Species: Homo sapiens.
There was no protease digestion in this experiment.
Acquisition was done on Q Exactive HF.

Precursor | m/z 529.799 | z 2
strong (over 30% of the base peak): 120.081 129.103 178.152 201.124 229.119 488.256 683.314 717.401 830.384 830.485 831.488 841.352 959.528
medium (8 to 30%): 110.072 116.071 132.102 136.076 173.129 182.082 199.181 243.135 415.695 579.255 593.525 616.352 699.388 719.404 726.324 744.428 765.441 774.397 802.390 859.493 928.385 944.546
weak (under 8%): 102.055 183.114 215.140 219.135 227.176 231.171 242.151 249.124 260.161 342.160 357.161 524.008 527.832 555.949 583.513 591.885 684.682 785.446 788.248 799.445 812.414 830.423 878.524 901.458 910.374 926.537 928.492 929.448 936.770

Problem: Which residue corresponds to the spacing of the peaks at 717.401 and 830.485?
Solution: With a residue mass of 113.084, leucine or isoleucine (L/I) matches the gap of 113.084.

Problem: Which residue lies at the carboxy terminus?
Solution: Leucine or isoleucine [L/I].

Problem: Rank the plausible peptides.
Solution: VELTKPMQI
Confidence in the match: 0.99

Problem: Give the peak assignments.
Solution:
132.102	y1
260.161	y2
488.256	y4
616.352	y5
717.401	y6
830.485	y7
959.528	y8
229.119	b2
799.445	b7
242.151	y2-H2O
243.135	y2-NH3
699.388	y6-H2O
201.124	a2
357.161	int. PMQ
102.055	imm(E)

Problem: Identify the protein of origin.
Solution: CCR4-NOT transcription complex subunit 1 (CNOT1, A5YKK6), residues 2082 to 2090.

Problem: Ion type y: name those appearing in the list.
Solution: y1, y2, y4, y5, y6, y7 and y8.